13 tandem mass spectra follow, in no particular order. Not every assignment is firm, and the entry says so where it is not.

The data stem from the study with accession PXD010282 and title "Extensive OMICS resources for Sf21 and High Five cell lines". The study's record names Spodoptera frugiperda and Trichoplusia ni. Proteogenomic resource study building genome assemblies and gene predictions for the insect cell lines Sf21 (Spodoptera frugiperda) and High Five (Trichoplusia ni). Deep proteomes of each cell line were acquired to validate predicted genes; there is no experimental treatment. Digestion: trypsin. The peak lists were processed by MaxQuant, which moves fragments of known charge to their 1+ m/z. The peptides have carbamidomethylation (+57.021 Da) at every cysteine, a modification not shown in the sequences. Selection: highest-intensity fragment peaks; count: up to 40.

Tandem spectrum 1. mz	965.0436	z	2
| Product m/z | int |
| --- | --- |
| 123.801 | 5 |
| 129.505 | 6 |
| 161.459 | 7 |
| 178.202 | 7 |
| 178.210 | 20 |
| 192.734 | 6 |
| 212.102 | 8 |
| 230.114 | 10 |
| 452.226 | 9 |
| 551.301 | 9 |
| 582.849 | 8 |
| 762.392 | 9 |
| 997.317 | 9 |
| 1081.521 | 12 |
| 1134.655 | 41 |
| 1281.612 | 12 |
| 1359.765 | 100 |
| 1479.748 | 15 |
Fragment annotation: {"y10": 1134.66, "y12": 1359.77, "b2": 230.11, "b2-H2O": 212.10}
Leading candidate: QTVAGLPQPIHEGIDILK
Estimated probability: 60%

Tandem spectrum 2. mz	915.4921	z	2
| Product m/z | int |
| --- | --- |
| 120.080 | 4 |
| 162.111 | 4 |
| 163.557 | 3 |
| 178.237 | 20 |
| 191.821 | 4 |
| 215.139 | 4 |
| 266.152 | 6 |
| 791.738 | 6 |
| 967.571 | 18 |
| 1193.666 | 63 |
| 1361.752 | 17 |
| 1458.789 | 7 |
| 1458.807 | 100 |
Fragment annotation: {"y11": 967.57, "y13": 1193.67, "y15": 1361.75, "y16": 1458.81, "a2": 215.14, "internal PPA": 266.15}
Leading candidate: LEEPPAPEPLIAAAAGAGR
Estimated probability: 60%

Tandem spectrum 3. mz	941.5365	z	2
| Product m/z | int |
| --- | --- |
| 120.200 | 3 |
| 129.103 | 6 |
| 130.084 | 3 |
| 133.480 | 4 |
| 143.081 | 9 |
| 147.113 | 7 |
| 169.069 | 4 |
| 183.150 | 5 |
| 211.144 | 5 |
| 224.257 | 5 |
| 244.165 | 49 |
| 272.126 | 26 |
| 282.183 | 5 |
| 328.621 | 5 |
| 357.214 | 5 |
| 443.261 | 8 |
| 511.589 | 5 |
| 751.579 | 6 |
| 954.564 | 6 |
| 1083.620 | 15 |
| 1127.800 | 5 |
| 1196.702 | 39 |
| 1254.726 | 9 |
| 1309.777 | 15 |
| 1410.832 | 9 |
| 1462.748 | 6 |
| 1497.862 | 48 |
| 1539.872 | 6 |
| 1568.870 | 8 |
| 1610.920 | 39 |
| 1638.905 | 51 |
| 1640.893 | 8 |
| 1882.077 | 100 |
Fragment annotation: {"y1": 147.11, "y2": 244.17, "y5": 443.26, "y9": 954.56, "y10": 1083.62, "y11": 1196.70, "y12": 1309.78, "y13": 1410.83, "y14": 1497.86, "b2": 143.08, "b3": 272.13, "b16": 1638.91, "y1-H2O": 129.10, "y1-NH3": 130.08, "a16": 1610.92}
Leading candidate: AAEISTILEERILGAAPK
Estimated probability: 99%

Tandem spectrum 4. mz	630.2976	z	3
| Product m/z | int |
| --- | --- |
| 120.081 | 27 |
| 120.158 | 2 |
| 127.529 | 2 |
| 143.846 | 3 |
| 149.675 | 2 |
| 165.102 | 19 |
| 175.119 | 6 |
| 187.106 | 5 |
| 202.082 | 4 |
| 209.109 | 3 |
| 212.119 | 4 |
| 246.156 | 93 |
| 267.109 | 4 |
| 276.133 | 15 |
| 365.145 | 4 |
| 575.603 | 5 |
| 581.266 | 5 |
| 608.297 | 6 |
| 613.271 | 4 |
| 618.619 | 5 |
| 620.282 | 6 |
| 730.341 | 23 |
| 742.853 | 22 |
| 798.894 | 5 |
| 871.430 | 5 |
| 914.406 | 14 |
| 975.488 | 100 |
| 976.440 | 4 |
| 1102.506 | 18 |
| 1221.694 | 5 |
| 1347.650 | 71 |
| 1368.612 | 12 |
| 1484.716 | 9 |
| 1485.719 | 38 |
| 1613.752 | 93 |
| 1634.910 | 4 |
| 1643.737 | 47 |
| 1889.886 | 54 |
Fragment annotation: {"y1": 175.12, "y2": 246.16, "y8": 975.49, "y12": 1347.65, "y13": 1484.72, "y13(2+)": 742.85, "y14": 1613.75, "b2": 276.13, "b8": 914.41, "b14": 1643.74, "y7-NH3": 871.43, "internal EH": 267.11, "immonium F": 120.08}
Leading candidate: FQEHGLSDSREELDAR
Estimated probability: 90%

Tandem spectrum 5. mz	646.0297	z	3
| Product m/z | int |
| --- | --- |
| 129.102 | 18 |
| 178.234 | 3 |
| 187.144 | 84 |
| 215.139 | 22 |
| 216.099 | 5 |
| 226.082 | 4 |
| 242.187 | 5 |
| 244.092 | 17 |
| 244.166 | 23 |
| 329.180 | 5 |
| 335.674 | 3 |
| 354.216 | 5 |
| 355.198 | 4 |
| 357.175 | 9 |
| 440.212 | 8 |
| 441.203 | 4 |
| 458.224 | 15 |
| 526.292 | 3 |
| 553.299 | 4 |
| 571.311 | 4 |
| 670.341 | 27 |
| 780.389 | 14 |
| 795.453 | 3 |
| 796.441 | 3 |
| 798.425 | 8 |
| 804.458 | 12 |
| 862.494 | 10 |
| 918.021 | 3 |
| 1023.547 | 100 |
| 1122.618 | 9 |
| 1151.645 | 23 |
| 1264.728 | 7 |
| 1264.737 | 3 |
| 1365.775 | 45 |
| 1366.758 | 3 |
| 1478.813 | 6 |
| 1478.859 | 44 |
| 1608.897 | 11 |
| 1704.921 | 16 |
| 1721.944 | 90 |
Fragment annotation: {"y2": 244.17, "y6": 670.34, "y6(2+)": 335.67, "y9": 1023.55, "y10": 1151.65, "y11": 1264.73, "y12": 1365.78, "y13": 1478.86, "y14(2+)": 804.46, "y15": 1721.94, "y16(2+)": 918.02, "b2": 215.14, "b3": 329.18, "b4": 458.22, "b5": 571.31, "y1-H2O": 129.10, "y3-H2O": 355.20, "y14-H2O(2+)": 795.45, "y15-NH3": 1704.92, "b4-H2O": 440.21, "b4-NH3": 441.20, "b5-H2O": 553.30, "a2": 187.14, "internal NE-CO": 216.10, "internal NE-H2O": 226.08, "internal LK": 242.19, "internal NE": 244.09, "internal KPQ": 354.22, "internal LNE": 357.18}
Leading candidate: TLNEITLKPQKPAEEPK
Estimated probability: 99%

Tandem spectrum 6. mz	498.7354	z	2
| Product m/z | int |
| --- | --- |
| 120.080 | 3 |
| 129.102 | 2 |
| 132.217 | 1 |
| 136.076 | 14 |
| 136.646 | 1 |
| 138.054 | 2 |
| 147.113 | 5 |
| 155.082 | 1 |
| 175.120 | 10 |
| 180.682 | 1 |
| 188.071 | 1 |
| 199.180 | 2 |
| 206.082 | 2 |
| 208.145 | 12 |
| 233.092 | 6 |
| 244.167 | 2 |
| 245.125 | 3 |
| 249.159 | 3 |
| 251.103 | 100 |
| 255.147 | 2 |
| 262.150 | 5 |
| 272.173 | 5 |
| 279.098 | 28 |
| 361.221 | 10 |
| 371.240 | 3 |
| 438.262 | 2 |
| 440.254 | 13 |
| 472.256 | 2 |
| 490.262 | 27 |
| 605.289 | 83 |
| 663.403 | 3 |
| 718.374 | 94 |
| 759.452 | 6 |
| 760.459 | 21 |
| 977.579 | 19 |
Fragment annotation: {"y1": 175.12, "y2": 262.15, "y3": 361.22, "y4": 490.26, "y5": 605.29, "y6": 718.37, "b2": 279.10, "y2-NH3": 245.13, "y4-H2O": 472.26, "a2": 251.10, "immonium Y": 136.08}
Leading candidate: DYLDEVSR
Estimated probability: 99%

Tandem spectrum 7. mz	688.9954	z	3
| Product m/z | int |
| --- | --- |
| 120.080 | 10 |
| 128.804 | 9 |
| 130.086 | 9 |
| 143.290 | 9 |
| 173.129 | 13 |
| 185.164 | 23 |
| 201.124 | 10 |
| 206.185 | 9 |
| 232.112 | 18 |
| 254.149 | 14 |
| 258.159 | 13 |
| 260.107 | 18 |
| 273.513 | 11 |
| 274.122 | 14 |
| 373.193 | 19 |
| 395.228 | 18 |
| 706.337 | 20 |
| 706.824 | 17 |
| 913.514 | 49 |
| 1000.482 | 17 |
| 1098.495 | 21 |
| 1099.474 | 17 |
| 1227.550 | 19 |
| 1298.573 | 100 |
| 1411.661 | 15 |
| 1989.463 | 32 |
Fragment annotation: {"y9": 1098.50, "y10": 1227.55, "y11": 1298.57, "y12": 1411.66, "y12(2+)": 706.34, "b4": 395.23, "y1-NH3": 130.09, "a3": 254.15, "internal CV-CO": 232.11, "internal CV": 260.11, "internal LC": 274.12, "internal VLC": 373.19}
Leading candidate: (pyro)-QAVLCVLAENCDEAAYKK
Estimated probability: 90%

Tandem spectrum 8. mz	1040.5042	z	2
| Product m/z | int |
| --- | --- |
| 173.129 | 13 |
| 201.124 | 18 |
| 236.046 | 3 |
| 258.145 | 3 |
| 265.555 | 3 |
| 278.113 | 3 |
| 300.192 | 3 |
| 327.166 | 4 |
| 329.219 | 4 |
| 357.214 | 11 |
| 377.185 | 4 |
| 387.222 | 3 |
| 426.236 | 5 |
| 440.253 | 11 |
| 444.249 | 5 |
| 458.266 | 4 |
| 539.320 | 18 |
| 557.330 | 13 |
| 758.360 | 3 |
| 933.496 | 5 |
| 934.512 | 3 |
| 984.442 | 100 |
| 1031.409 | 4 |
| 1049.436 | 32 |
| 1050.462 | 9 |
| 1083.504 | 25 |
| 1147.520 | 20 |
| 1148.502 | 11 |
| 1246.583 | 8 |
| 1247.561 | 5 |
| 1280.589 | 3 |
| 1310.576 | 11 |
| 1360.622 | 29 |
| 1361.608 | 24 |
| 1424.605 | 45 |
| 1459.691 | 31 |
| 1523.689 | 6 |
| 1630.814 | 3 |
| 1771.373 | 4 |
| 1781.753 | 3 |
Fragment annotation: {"y9": 1147.52, "y10": 1310.58, "y11": 1424.61, "y12": 1523.69, "b2": 201.12, "b3": 300.19, "b4": 387.22, "b5": 444.25, "b6": 557.33, "b9": 933.50, "y8-CH4SO": 984.44, "y8-NH3": 1031.41, "y9-CH4SO": 1083.50, "y11-CH4SO": 1360.62, "y12-CH4SO": 1459.69, "b5-H2O": 426.24, "b6-H2O": 539.32, "a2": 173.13, "internal SGL": 258.15, "internal VSGL": 357.21, "internal VNY": 377.19}
Leading candidate: TVVSGLVNYVPEEEM(ox)QNR
Estimated probability: 90%

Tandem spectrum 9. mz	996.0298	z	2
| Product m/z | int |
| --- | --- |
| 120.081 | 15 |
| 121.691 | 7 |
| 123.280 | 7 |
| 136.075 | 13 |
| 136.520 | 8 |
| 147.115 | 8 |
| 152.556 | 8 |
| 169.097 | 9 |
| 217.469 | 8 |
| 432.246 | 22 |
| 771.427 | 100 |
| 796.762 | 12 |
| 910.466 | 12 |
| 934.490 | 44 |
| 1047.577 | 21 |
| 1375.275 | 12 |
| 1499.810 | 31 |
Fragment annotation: {"y1": 147.12, "y4": 432.25, "y7": 771.43, "y8": 934.49, "y9": 1047.58, "y14": 1499.81, "internal PA": 169.10, "immonium F": 120.08, "immonium Y": 136.08}
Leading candidate: LSFGSPANGIIYPLEGDLK
Estimated probability: 90%

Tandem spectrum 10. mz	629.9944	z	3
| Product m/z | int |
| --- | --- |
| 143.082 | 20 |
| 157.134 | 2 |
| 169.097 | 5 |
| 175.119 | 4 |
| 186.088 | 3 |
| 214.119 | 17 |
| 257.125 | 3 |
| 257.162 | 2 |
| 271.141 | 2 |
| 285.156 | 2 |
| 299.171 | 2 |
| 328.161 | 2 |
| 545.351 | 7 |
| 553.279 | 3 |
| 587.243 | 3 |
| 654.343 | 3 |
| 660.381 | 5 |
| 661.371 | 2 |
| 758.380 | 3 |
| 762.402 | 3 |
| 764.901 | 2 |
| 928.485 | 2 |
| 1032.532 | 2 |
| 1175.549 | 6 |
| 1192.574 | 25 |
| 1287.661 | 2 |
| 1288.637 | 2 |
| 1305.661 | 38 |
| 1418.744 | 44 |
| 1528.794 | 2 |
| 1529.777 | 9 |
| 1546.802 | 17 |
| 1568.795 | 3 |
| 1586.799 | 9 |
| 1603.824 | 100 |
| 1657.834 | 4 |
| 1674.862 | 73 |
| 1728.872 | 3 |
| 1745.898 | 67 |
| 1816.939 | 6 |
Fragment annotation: {"y1": 175.12, "y4": 545.35, "y5": 660.38, "y9(2+)": 553.28, "y10": 1192.57, "y11": 1305.66, "y12": 1418.74, "y13": 1546.80, "y14": 1603.82, "y15": 1674.86, "y16": 1745.90, "y17": 1816.94, "b2": 143.08, "b3": 214.12, "b4": 285.16, "y6-NH3": 758.38, "y8-NH3": 928.49, "y10-NH3": 1175.55, "y11-NH3": 1288.64, "y13-H2O": 1528.79, "y13-NH3": 1529.78, "y13-H2O(2+)": 764.90, "y14-NH3": 1586.80, "y15-NH3": 1657.83, "y16-NH3": 1728.87, "a4": 257.16, "internal GQ": 186.09, "internal AGQ": 257.13, "internal AAAG": 271.14, "internal GQL": 299.17, "internal AAGQ": 328.16}
Leading candidate: AAAAGQLLSCGIDDTLRR
Estimated probability: 99%

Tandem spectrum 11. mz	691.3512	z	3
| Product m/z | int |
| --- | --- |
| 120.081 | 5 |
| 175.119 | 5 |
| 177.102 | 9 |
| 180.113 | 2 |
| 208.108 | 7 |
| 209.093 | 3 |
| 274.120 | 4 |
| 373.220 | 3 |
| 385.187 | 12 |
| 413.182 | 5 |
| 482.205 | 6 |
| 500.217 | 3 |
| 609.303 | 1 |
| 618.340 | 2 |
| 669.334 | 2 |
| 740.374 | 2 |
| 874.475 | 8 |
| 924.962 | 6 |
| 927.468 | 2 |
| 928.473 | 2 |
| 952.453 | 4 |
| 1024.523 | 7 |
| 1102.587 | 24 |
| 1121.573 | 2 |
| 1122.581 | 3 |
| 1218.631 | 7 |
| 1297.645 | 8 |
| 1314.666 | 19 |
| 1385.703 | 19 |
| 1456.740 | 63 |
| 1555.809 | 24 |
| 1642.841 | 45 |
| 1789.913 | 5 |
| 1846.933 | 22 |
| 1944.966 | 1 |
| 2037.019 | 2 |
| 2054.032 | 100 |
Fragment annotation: {"y1": 175.12, "y6(2+)": 373.22, "y7": 874.48, "y9": 1102.59, "y11": 1314.67, "y12": 1385.70, "y13": 1456.74, "y14": 1555.81, "y15": 1642.84, "y16": 1789.91, "y17": 1846.93, "y11-NH3": 1297.65, "b2-H2O": 208.11, "b2-NH3": 209.09, "b4-NH3": 413.18, "b5-NH3": 500.22, "b7-H2O": 669.33, "b8-H2O": 740.37, "b10-H2O": 952.45, "immonium F": 120.08}
Leading candidate: QPGFSVAAPDLDEVRESVR
Estimated probability: 99%

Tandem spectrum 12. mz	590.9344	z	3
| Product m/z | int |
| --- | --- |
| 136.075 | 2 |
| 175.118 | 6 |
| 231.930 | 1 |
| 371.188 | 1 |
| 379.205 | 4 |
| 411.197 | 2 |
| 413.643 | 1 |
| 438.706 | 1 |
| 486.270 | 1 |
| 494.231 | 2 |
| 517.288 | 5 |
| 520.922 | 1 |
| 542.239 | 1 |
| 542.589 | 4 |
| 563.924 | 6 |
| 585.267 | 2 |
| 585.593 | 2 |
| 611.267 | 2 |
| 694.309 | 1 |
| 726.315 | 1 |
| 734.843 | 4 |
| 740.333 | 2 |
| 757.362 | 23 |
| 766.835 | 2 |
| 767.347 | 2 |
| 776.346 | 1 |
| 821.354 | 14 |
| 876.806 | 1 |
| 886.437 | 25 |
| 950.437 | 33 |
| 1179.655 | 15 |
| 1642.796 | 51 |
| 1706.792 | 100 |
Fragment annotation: {"y1": 175.12, "y6(2+)": 411.20, "y7": 950.44, "b7": 821.35, "b10(2+)": 611.27, "y7-CH4SO": 886.44, "b7-CH4SO": 757.36, "precursor-NH3(3+)": 585.27, "immonium Y": 136.08}
Leading candidate: RAPM(ox)YADERDLM(ox)DR
Estimated probability: 90%

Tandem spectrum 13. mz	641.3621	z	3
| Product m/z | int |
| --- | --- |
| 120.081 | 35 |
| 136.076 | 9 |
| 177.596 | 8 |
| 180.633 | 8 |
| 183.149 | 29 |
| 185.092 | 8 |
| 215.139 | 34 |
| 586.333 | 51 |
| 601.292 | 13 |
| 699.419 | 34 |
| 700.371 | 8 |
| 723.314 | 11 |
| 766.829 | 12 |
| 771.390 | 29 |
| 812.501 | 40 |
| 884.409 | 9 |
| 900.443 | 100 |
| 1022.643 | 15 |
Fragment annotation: {"y5": 586.33, "y6": 699.42, "y7": 812.50, "y9": 1022.64, "b5": 601.29, "b6": 700.37, "b7": 771.39, "b8": 900.44}
Leading candidate: RESIDVAEPIILPNLSR
Estimated probability: 90%